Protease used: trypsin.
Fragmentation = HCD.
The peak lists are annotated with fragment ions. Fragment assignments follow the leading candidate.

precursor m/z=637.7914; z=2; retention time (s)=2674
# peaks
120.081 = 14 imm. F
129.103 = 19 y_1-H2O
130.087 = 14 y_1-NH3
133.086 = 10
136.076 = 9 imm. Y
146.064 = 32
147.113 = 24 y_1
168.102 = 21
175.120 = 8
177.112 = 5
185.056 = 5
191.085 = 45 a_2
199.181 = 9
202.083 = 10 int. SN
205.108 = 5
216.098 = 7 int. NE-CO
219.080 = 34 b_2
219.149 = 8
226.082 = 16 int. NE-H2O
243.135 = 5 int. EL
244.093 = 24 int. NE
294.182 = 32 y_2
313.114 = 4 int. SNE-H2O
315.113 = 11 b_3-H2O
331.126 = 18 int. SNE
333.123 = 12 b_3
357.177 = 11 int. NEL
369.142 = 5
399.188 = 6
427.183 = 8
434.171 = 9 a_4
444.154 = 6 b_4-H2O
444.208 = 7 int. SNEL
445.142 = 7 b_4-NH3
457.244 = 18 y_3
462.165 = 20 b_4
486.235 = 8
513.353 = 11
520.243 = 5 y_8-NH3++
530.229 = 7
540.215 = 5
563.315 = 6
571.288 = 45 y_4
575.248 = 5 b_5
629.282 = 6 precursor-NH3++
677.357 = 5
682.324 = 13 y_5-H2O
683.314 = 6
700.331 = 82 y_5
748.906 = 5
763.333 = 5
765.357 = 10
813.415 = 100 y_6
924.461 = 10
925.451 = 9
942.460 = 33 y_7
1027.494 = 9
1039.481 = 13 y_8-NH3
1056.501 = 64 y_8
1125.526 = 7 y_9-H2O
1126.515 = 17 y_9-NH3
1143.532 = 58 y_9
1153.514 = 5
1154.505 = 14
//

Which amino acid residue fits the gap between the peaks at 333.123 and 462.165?
The step is 129.042; glutamate (E) has residue mass 129.043 and matches it.

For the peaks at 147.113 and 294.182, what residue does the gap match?
Peak-to-peak difference 147.069; matches phenylalanine (F), residue mass 147.068.

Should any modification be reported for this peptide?
No, nothing to report.

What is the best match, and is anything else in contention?
MSNELENYFK (0.99)

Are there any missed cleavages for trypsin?
No missed cleavages.